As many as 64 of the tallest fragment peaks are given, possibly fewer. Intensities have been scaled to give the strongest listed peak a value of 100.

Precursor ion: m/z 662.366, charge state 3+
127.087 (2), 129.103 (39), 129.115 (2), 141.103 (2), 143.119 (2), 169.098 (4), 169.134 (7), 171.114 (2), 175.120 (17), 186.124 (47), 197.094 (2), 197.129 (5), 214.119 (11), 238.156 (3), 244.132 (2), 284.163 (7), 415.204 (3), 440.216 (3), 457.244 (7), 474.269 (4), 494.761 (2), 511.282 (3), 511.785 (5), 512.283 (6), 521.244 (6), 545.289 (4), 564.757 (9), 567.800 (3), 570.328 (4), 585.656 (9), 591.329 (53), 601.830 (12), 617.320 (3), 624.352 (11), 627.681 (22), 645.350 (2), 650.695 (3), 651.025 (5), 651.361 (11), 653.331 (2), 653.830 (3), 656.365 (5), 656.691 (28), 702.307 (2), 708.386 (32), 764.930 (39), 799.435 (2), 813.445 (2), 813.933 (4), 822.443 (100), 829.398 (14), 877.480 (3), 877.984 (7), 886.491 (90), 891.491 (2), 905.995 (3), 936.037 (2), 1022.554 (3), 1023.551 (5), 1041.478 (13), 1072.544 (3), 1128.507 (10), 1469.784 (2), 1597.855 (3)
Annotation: 175.12 y1 | 474.27 y4 | 494.76 y9(2+) | 545.29 y10(2+) | 601.83 y11(2+) | 651.36 y12(2+) | 708.39 y13(2+) | 764.93 y14(2+) | 822.44 y15(2+) | 886.49 y16(2+) | 591.33 y16(3+) | 624.35 y17(3+) | 214.12 b2 | 457.24 b4 | 570.33 b5 | 906.00 b17(2+) | 1072.54 y10-17 | 813.45 y15-18(2+) | 813.93 y15-17(2+) | 877.48 y16-18(2+) | 877.98 y16-17(2+) | 197.09 b2-17 | 440.22 b4-17 | 186.12 a2 | 656.69 p-17(3+) | 244.13 internal-KD | 129.12 immonium R
Proposed peptide: NVKDINVLTGTRAEAIDR (confidence 0.99)
Chemical formula: C83H145N27O29; Calculated monoisotopic mass: 1984.0702 Da; Intensity explained: 70%; Bond coverage: 11 of 17; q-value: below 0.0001; Protein: NADPH-dependent 2,4-dienoyl-CoA reductase, sulfur reductase (SAMN02745219_03268, A0A1M6LXL7); Precursor neutral mass: 1984.076 Da; Stretches of unproven order: G10-E14, A15-D17

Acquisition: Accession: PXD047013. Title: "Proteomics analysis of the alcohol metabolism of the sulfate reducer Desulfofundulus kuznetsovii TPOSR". Taxon: Desulfofundulus sp. TPOSR. Protease used: trypsin. MS instrument: Orbitrap Exploris 480 | fragmentation: HCD.